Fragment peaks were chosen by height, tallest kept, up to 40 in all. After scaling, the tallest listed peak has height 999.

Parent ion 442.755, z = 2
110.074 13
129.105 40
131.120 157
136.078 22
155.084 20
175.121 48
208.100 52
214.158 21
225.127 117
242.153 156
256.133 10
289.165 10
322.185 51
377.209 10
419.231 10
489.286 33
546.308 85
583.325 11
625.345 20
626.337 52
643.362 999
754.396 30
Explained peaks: 175.121 y1, 289.165 y2, 489.286 y4, 546.308 y5, 643.362 y6, 322.185 y6 2+, 242.153 b2, 625.345 y6-H2O, 626.337 y6-NH3, 754.396 y7-NH3, 377.209 y7-H2O 2+, 225.127 b2-NH3, 214.158 a2, 155.084 internal PG, 256.133 internal PGT
Proposed sequence: IQPGTVNR (99%)
PTMs: none; Elemental formula: C37H65N13O12; Theoretical neutral mass: 883.4876 Da; Share of listed intensity explained: 85%; From protein: Transcriptional repressor p66-beta (GATAD2B, Q8WXI9); Location: 324-331; Organism: Homo sapiens; Stretches of unproven order: I1-Q2, T5-V6

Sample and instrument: Organism of origin: Homo sapiens. Fragmented using HCD.